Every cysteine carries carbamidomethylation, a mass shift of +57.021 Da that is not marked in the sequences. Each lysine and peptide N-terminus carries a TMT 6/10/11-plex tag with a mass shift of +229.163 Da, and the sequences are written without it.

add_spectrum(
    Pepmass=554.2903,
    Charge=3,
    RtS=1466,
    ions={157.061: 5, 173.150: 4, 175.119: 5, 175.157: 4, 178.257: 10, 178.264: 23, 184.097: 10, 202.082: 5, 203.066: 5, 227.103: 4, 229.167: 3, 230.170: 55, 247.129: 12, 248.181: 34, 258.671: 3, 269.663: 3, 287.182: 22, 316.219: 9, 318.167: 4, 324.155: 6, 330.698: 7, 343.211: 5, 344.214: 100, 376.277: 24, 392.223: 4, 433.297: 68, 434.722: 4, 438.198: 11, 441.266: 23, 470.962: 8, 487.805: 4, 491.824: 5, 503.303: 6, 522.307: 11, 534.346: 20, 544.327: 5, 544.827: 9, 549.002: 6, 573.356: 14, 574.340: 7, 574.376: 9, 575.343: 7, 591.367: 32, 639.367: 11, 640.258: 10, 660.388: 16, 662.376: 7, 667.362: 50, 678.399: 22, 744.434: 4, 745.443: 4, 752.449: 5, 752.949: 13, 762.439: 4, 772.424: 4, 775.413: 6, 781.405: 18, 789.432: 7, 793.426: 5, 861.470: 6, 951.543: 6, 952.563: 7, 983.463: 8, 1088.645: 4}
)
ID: NPPENSDSGTGK (99%)
Chemical formula: C63[13C]8H115N17[15N]2O26
Monoisotopic mass: 1659.8470 Da
Error: +1.3 ppm
Explained intensity: 67%
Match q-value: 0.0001
Precursor neutral mass: 1659.849 Da
Interpreted peaks: b1 (344.214); y2 (433.297); intact tag (230.170); b4 (667.362); y4 (591.367); y1 (376.277); b2 (441.266); y5 (678.399); y4-H2O 2+ (287.182); y3 (534.346); b5 (781.405); y5-H2O (660.388); y4-H2O (573.356); int. PPEN (438.198); a4 (639.367); int. PPENSD (640.258); a1 (316.219); b7 (983.463); y5-H2O 2+ (330.698); y4-NH3 (574.340); y6-H2O (775.413); int. PPE (324.155); int. NS (202.082); y6 (793.426); int. SD (203.066); int. PE (227.103); y3-H2O 2+ (258.671)

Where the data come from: Organism of origin: Cricetulus griseus. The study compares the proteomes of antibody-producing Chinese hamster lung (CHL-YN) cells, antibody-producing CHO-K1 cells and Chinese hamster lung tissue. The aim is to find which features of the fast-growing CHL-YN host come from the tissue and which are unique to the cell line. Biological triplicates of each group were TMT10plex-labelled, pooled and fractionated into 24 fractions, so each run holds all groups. Experimental condition: tmt channels: CHO-K1-IgG cells, CHL-YN-IgG cells, lung tissue (triplicates); fraction: 24. Cleavage enzyme: trypsin. Run on Orbitrap Fusion Lumos, fragmented with HCD.